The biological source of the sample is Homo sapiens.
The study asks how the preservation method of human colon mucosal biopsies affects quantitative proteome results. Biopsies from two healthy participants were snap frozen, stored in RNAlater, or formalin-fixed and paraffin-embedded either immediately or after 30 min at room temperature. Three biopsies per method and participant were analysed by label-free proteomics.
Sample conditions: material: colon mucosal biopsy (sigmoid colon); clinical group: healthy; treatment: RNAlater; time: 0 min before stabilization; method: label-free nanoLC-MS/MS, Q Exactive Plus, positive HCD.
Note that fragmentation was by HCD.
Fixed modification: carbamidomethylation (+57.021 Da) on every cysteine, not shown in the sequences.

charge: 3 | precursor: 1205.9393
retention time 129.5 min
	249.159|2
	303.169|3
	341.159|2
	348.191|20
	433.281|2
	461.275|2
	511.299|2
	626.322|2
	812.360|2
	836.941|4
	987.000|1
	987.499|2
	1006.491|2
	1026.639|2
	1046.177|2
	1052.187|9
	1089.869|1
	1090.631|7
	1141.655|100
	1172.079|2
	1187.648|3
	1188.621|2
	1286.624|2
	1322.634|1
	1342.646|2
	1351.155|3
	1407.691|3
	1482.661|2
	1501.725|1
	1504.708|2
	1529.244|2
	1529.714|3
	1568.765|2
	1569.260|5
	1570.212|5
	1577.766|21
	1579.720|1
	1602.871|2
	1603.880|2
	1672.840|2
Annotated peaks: 511.299 -> y4, 626.322 -> y5 +D, 836.941 -> y14^2, 987.000 -> y16^2 +WN, 1286.624 -> y21^2, 1351.155 -> y22^2 +E, 1407.691 -> y23^2 +I, 1529.244 -> y25^2 +GW, 1577.766 -> y26^2 +P, 1089.869 -> y27^3 +I, 348.191 -> b3 +ALY, 461.275 -> b4 +I, 1342.646 -> y22-NH3^2, 1568.765 -> y26-H2O^2, 1569.260 -> y26-NH3^2, 433.281 -> a4, 341.159 -> PGW internal, 987.499 -> y16^2+i
Top candidate: ALYIPGWIENDEIQWNPPRPEINKDDVQHK as its M+1 isotope
Confidence: 0.90
Mods: none | Molecular formula: C164H244N44O49 | Monoisotopic mass: 3613.7954 Da | Explained intensity: 33% | Protein match: Calcium-activated chloride channel regulator 1 (CLCA1, A8K7I4) | Position in protein: 695-724 | Order taken from the database: A1-Y3, G6-W7, N10-Q14, W15-N16, P17-D25, V27-K30